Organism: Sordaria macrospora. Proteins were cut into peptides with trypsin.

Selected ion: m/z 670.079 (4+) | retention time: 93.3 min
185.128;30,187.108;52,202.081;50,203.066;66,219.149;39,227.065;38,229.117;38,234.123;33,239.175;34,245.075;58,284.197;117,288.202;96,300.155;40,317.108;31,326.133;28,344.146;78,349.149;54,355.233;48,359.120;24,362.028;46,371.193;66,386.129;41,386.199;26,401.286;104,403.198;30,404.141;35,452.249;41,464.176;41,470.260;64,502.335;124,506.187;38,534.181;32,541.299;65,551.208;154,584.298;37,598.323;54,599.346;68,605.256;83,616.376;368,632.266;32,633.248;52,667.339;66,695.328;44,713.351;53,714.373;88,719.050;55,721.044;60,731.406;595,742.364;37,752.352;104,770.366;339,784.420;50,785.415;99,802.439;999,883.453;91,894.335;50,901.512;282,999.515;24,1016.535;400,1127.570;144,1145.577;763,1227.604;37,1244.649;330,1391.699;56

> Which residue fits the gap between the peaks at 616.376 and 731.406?
Difference 115.030, in line with aspartate (D) (residue mass 115.027).

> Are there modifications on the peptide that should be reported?
None.

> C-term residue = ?
Arginine [R].

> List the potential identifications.
VALADAGDGISDSNFVEDVADNTILR
Match confidence: secure
Other candidates: nothing close

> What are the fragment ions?
| m/z | ion |
|---|---|
| 185.128 | internal AL |
| 202.081 | internal SN |
| 203.066 | internal SD |
| 227.065 | internal ED-H2O |
| 229.117 | internal VE |
| 245.075 | internal ED |
| 284.197 | b(3) |
| 288.202 | y(2) |
| 300.155 | internal LAD |
| 317.108 | internal DSN |
| 326.133 | internal VED-H2O |
| 344.146 | internal VED |
| 349.149 | internal SNF |
| 355.233 | b(4) |
| 359.120 | internal DAGD |
| 371.193 | internal ALAD |
| 401.286 | y(3) |
| 404.141 | internal SDSN |
| 452.249 | b(5)-H2O |
| 464.176 | internal DSNF |
| 470.260 | b(5) |
| 502.335 | y(4) |
| 541.299 | b(6) |
| 598.323 | b(7) |
| 599.346 | y(5)-NH3 |
| 616.376 | y(5) |
| 695.328 | b(8)-H2O |
| 713.351 | b(8) |
| 714.373 | y(6)-NH3 |
| 731.406 | y(6) |
| 752.352 | b(9)-H2O |
| 770.366 | b(9) |
| 784.420 | y(7)-H2O |
| 785.415 | y(7)-NH3 |
| 802.439 | y(7) |
| 883.453 | b(10) |
| 901.512 | y(8) |
| 999.515 | y(9)-NH3 |
| 1016.535 | y(9) |
| 1127.570 | y(10)-H2O |
| 1145.577 | y(10) |
| 1244.649 | y(11) |
| 1391.699 | y(12) |